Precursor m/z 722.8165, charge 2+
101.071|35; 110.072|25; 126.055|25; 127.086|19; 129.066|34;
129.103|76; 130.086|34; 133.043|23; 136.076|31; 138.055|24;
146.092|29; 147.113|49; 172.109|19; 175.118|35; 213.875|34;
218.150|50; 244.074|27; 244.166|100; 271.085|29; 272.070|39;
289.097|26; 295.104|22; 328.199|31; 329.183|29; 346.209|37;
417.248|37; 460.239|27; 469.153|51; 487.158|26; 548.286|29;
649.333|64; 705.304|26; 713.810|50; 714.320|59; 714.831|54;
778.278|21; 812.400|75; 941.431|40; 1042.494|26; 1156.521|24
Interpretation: QC(cam)NTEYTMAQAK
Certainty: 0.99
Runners-up: nothing close
PTMs: carbamidomethylation on C2
Theoretical neutral mass: 1443.6122 Da
Backbone bonds with an ion: 10 of 11
Residues whose order the peaks leave open: Q1-C2
What each peak is:
101.071	a1
129.103	y1-18
130.086	y1-17
133.043	imm C(cam)
136.076	imm Y
147.113	y1
218.150	y2
271.085	b2-18
272.070	b2-17
289.097	b2
328.199	y3-18
329.183	y3-17
346.209	y3
417.248	y4
487.158	b4-17
548.286	y5
649.333	y6
713.810	p-18^2
778.278	b6-18
812.400	y7
941.431	y8
1042.494	y9
1156.521	y10

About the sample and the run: Origin (species): Dreissena rostriformis bugensis. Recorded for this sample: material: digestive gland. Cleaved with trypsin. The mass spectrometer used for acquisition was Q Exactive HF-X.